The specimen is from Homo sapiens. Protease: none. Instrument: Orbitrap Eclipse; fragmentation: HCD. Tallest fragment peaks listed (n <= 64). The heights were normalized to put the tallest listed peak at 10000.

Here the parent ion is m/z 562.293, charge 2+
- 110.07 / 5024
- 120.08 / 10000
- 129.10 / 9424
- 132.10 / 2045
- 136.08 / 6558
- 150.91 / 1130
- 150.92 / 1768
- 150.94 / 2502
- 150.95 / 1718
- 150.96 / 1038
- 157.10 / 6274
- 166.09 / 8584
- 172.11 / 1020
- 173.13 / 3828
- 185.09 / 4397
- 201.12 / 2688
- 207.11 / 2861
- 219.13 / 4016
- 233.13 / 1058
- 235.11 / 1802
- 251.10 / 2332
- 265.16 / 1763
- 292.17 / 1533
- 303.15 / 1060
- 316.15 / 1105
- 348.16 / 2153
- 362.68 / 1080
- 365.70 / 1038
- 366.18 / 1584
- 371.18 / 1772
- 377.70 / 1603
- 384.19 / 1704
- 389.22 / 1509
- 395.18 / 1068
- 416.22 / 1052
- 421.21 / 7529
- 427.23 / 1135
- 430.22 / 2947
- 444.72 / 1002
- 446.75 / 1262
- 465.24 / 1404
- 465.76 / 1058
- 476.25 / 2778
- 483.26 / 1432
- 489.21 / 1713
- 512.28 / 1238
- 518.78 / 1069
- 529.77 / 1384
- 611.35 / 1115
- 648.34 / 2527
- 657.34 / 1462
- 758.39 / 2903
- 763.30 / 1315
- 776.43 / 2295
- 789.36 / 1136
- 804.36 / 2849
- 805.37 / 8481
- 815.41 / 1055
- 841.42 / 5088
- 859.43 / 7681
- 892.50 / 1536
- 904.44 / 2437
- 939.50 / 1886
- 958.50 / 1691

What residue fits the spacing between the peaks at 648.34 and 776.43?
The residue mass of lysine (K) is 128.09, which matches the gap of 128.09.

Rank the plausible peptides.
SPYKPGQTVF, probability 99%

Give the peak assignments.
imm(F)	120.08
imm(Y)	136.08
a2	157.10
y1	166.09
int TV-CO	173.13
b2	185.09
int TV	201.12
y2	265.16
int YK	292.17
b3	348.16
b7-NH3^2	371.18
int PGQT	384.19
int PYK	389.22
b8-H2O^2	421.21
b8^2	430.22
b4	476.25
int PGQTV	483.26
y9^2	518.78
y6	648.34
b7	758.39
y7	776.43
b8-H2O	841.42
b8	859.43
y8	939.50
b9	958.50

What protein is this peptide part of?
Zinc finger protein 503 (ZNF503, Q96F45), residues 341 to 350.